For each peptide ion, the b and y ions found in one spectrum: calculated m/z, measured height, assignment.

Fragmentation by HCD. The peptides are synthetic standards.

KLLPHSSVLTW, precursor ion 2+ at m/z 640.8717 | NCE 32
205.097	95	y1
242.186	6	b2
295.195	2	b5++
306.145	100	y2
338.711	4	b6++
355.270	26	b3
382.227	13	b7++
431.761	20	b8++
488.303	18	b9++
538.827	10	b10++
589.382	8	b5
676.414	6	b6
763.446	10	b7
829.420	6	y7
862.515	52	b8
926.473	19	y8
975.599	72	b9
1039.557	3	y9
1076.646	36	b10

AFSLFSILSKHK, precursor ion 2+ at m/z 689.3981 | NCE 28
147.113	25	y1
219.113	42	b2
284.172	44	y2
306.145	54	b3
412.267	14	y3
419.229	21	b4
480.287	10	y8++
499.299	44	y4
536.829	25	y9++
566.297	8	b5
580.345	74	y10++
612.383	40	y5
616.345	8	b11++
653.329	6	b6
653.880	21	y11++
725.467	25	y6
766.413	5	b7
812.499	88	y7
879.497	5	b8
959.567	100	y8
1072.651	17	y9
1094.625	4	b10
1159.683	46	y10

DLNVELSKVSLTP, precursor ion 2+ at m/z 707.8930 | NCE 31
116.071	100	y1
217.118	45	y2
229.118	32	b2
330.202	1	y3
343.161	75	b3
417.234	1	y4
442.230	21	b4
450.245	2	b8++
499.779	1	b9++
571.272	17	b5
644.398	5	y6
650.361	2	b12++
684.356	9	b6
731.430	7	y7
771.388	6	b7
844.514	6	y8
899.483	2	b8
973.556	9	y9
998.552	9	b9
1072.625	3	y10
1085.584	8	b10
1198.668	3	b11
1299.715	2	b12

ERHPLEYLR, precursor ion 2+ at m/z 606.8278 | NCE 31
175.119	39	y1
286.151	42	b2
381.698	9	b6++
395.727	4	y6++
423.210	14	b3
451.266	25	y3
463.230	12	b7++
464.256	16	y7++
519.772	3	b8++
542.307	100	y8++
580.309	3	y4
633.347	9	b5
693.393	4	y5
762.389	31	b6
790.446	68	y6
925.453	12	b7
927.505	78	y7
1038.537	24	b8

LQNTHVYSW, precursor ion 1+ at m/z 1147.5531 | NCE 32
242.150	17	b2
457.241	19	b4
594.299	100	b5
691.320	16	y5
693.368	95	b6
792.367	7	y6
856.431	36	b7
943.463	16	b8